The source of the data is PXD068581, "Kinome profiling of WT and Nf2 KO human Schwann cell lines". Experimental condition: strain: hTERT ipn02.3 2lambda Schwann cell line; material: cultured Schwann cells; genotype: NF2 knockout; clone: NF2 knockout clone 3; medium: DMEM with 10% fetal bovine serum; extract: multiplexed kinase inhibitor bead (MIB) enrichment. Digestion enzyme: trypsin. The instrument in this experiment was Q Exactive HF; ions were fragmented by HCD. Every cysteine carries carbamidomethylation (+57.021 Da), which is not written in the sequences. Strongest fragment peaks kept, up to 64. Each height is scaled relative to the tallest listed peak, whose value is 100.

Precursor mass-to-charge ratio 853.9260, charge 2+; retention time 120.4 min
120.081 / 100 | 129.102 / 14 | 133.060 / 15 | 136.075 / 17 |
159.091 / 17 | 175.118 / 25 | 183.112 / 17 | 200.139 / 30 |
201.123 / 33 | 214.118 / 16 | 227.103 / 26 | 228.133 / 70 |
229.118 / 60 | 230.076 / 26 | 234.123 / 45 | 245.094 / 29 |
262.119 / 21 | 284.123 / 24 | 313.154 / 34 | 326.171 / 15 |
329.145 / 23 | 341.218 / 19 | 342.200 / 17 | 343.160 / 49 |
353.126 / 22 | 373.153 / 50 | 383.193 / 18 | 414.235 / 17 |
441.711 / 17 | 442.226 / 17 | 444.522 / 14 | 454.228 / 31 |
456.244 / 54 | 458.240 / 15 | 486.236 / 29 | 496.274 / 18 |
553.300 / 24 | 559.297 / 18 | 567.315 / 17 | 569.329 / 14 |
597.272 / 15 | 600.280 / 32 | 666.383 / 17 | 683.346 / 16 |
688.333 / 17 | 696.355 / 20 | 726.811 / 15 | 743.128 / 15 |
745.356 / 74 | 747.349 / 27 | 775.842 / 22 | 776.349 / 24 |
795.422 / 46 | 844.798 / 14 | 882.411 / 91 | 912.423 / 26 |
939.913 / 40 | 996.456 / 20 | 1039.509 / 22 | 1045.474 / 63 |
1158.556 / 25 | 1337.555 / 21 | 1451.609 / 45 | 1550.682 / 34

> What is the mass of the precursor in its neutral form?
With 1.00728 as the proton mass, (m/z − 1.00728) × 2 = 1705.837 Da.

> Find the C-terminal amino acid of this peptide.
Phenylalanine, F.

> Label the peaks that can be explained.
y2 313.154, y7 912.423, b3 228.133, b5 454.228, b6 553.300, b7 666.383, b8 795.422, b10 1039.509, a3 200.139, internal GPE 284.123, internal PEV 326.171, internal EVL 342.200, internal PM[Oxidation]Q 373.153, internal GPEV 383.193, internal PM[Oxidation]QL 486.236, internal PM[Oxidation]QLN 600.280, internal PM[Oxidation]QLNF 747.349, Imm-F 120.081

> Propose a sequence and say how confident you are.
VAGPEVLEPM[Oxidation]QLNFF
ID confidence: 99%
Other candidates: nothing close

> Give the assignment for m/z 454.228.
m/z 454.228 is b5: the first 5 residues (VAGPE), charge 1+.

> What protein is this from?
Serine/threonine-protein kinase Nek9 (NEK9, Q8TD19), residues 463 to 477.

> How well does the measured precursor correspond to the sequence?
Compared with the calculated m/z (853.9265), the error amounts to -0.6 ppm.

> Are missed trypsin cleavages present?
Count: 0.